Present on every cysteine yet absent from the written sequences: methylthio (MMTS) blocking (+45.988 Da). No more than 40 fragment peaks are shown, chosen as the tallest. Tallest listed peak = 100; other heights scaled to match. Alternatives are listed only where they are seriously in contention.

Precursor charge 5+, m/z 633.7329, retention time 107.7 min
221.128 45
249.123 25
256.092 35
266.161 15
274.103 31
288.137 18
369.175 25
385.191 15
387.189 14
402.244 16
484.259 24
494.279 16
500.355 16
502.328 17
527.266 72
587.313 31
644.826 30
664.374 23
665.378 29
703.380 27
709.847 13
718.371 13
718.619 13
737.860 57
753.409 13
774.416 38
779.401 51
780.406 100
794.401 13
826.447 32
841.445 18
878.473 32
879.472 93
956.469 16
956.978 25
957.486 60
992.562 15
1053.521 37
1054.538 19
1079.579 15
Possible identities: {"VPVGMVYQLHKPLDLGEDGEVRDDINKK": 0.90}
Calculated mass: 3163.6336 Da | Mass error: -1.7 ppm | Bonds covered: 8 of 27 | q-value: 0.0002 | Source protein: Pre-rRNA-processing protein RIX1 (RIX1, P38883) | Species: Saccharomyces cerevisiae | Precursor neutral mass: 3163.628 Da | Order not fixed by the main ion series: V1-M5, V6-K11, P12-D14, G16-E17, G19-E20, V21-D24, I25-K28
Fragment ions: b5 at 484.259, y8++ at 494.279, y4 at 502.328, y10++ at 587.313, y11++ at 644.826, y13++ at 737.860, y14++ at 794.401, y17++ at 956.978

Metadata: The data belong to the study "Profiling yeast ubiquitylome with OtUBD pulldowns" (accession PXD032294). Sample origin: Saccharomyces cerevisiae. Sample conditions: material: whole cell lysate, affinity pulldown eluate; medium: YPD; time: mid-exponential phase. Digestion enzyme: trypsin. Source instrument: Q Exactive.